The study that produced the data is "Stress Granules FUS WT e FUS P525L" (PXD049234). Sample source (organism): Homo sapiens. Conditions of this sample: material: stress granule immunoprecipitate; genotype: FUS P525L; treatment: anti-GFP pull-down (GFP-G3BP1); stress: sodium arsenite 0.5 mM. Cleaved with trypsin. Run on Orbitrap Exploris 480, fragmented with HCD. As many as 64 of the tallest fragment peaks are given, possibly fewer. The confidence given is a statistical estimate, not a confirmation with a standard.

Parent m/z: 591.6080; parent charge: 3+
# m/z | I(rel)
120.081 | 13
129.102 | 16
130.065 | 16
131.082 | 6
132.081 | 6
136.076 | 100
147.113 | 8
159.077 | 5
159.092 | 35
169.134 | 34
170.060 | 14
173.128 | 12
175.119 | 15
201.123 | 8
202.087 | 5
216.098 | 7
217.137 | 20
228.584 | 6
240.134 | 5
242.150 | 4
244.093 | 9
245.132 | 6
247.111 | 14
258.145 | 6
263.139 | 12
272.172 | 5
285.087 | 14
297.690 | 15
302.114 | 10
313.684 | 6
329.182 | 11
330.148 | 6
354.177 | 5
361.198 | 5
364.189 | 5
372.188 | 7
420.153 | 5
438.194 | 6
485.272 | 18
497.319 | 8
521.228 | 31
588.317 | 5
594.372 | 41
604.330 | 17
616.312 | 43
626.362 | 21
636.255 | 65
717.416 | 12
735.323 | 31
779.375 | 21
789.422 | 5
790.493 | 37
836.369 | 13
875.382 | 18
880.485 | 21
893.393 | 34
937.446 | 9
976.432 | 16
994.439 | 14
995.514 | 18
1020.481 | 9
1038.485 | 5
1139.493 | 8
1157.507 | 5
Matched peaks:
mz,ion
175.119,y1 +R
361.198,y2 +W
521.228,y3 +C[Carbamidomethyl]
636.255,y4 +D
735.323,y5 +V
836.369,y6 +T
893.393,y7 +G
994.439,y8 +T
1157.507,y9 +Y
372.188,b4
485.272,b5 +I
616.312,b6 +M
779.375,b7 +Y
937.446,b9 +TG
1038.485,b10 +T
875.382,y7-H2O
438.194,y7-H2O²⁺
976.432,y8-H2O
1139.493,y9-H2O
240.134,b3-NH3
120.081,b3-H2O²⁺
354.177,b4-H2O
1020.481,b10-H2O
588.317,a6
131.082,internal TG-CO
159.077,internal TG
173.128,internal TV-CO
201.123,internal TV
217.137,internal IM-CO
244.093,internal GAD
245.132,internal IM
258.145,internal GTV
136.076,Imm-Y
159.092,Imm-W
Top hit: KGADIMYTGTVDC[Carbamidomethyl]WR - 99%
Modified residues: carbamidomethylation on C13 | Chemical formula: C76H117N21O24S2 | Calculated monoisotopic mass: 1771.8022 Da | Precursor mass error: -0.0 ppm | Matched intensity: 60% | Bond coverage: 11 of 14 | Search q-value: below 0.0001 | Stretches of unproven order: K1-D4